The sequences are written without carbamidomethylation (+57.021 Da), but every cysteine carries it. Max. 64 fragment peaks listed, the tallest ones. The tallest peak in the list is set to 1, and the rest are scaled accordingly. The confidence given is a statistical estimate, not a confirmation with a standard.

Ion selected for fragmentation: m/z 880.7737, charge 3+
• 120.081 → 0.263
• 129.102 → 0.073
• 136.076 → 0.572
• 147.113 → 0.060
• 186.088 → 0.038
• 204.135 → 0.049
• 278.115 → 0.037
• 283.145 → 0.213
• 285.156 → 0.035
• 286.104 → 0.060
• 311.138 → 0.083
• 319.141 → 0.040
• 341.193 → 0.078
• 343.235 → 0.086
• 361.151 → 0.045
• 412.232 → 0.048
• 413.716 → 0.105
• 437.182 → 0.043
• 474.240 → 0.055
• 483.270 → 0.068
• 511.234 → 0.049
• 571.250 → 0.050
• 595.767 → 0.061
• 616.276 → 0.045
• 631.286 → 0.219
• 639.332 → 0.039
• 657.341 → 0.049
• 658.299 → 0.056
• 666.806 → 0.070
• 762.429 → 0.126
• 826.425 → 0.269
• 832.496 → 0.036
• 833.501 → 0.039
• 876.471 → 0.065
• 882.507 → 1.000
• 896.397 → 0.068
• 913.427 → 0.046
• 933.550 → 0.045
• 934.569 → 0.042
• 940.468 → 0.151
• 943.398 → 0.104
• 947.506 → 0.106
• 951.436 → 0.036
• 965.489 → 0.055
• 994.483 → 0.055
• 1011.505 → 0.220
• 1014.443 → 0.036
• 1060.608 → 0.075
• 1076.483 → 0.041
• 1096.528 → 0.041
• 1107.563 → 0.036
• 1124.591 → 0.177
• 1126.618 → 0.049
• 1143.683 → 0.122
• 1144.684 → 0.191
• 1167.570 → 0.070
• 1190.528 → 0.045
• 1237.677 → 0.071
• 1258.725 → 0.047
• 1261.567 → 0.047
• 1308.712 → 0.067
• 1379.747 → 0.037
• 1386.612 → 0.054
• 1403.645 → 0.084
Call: YFGNFGNLYNAAAIIANPM[Oxidation]VAAHGK
ID confidence: 0.99
Runners-up: none in contention
Mods: oxidation on M19; Formula: C121H178N32O33S; From protein: Hemoglobin, beta embryonic 1.3 (LOC127357134, A0A1L6V015); Position in protein: 42-66
Assigned peaks: 120.08 -> Imm-F, 129.10 -> y1-H2O, 136.08 -> Imm-Y, 147.11 -> y1, 186.09 -> int. NA, 204.14 -> y2, 278.12 -> int. YN, 283.15 -> a2, 285.16 -> int. GNL, 311.14 -> b2, 319.14 -> int. FGN, 341.19 -> y3, 412.23 -> y4, 413.72 -> y8^2, 483.27 -> y5, 762.43 -> y8-CH4SO, 826.43 -> y8, 876.47 -> y9-CH4SO, 896.40 -> b8-NH3, 913.43 -> b8, 940.47 -> y9, 947.51 -> y10-CH4SO, 994.48 -> y10-NH3, 1011.51 -> y10, 1076.48 -> b9, 1107.56 -> y11-NH3, 1124.59 -> y11, 1190.53 -> b10, 1237.68 -> y12, 1261.57 -> b11, 1308.71 -> y13, 1379.75 -> y14, 1386.61 -> b13-NH3, 1403.65 -> b13

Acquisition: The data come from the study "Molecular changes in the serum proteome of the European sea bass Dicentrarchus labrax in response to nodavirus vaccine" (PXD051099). The sample comes from Dicentrarchus labrax. The study characterises the serum proteome of European sea bass by shotgun proteomics and compares serum from fish vaccinated against red-spotted grouper nervous necrosis nodavirus (RGNNV) with serum from unvaccinated fish. The sample: material: blood serum. Digestion enzyme: trypsin. Acquired on Orbitrap Exploris 480.